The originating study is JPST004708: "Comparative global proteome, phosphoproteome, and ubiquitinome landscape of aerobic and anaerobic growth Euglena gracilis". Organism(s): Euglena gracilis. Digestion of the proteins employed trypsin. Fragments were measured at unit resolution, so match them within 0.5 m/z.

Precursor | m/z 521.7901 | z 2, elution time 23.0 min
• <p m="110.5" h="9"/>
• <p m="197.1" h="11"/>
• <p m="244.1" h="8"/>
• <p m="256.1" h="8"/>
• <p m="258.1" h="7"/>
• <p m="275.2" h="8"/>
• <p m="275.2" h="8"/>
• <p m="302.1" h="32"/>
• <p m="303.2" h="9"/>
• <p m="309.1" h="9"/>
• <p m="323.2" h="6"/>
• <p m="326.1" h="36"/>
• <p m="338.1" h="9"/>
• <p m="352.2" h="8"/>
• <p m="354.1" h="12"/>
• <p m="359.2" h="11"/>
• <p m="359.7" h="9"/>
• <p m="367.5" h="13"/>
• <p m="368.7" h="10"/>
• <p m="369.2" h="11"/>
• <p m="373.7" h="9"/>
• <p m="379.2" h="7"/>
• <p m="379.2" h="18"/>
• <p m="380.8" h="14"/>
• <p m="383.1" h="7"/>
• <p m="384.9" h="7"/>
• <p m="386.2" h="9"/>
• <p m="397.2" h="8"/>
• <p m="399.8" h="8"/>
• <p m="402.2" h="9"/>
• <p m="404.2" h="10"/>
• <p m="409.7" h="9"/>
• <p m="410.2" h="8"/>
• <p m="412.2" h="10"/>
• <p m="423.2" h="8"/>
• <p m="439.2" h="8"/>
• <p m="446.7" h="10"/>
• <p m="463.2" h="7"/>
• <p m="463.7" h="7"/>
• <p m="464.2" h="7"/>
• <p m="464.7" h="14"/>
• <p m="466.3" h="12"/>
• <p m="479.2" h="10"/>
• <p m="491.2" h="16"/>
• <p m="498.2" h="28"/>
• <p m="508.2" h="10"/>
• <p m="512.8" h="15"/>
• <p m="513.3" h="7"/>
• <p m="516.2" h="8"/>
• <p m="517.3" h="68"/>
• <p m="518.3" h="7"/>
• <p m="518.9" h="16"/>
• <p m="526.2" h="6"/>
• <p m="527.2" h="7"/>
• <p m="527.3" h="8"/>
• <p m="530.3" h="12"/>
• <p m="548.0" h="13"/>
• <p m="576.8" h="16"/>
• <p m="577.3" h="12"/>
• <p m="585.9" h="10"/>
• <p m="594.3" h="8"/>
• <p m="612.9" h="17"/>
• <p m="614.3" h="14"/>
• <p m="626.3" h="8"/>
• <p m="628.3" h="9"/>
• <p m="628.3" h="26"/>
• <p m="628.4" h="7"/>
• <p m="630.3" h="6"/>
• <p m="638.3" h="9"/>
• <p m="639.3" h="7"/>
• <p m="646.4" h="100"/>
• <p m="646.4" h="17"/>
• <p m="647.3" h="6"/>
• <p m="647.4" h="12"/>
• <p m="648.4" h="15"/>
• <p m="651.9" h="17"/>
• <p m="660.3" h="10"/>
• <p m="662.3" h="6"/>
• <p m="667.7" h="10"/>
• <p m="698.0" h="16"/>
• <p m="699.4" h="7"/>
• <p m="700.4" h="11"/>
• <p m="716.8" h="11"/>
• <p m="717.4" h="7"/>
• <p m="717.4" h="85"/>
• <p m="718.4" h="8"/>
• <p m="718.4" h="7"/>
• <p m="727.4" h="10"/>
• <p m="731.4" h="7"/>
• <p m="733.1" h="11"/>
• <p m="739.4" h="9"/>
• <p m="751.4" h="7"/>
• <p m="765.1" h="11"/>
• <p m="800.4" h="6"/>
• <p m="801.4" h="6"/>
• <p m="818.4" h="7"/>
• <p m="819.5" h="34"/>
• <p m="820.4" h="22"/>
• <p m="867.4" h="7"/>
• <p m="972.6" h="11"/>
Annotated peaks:
  275.2 y2
  404.2 y3
  517.3 y4
  646.4 y5
  717.4 y6
  359.2 y6(2+)
  818.4 y7
  409.7 y7(2+)
  466.3 y8(2+)
  326.1 b3
  397.2 b4
  526.2 b5
  639.3 b6
  258.1 y2-NH3
  386.2 y3-H2O
  628.3 y5-H2O
  699.4 y6-H2O
  700.4 y6-NH3
  800.4 y7-H2O
  309.1 b3-NH3
  379.2 b4-H2O
  508.2 b5-H2O
  751.4 b7-NH3
  197.1 a2
  512.8 precursor-H2O(2+)
  518.3 y4 iso1
  718.4 y6 iso1
Matches:
1. (pyro)-QLTAELEKK | 0.99
Modified residues: cyclisation to pyroglutamate on the N-terminus
Formula: C46H79N11O16
Calculated mass: 1041.5706 Da
Share of listed intensity explained: 40%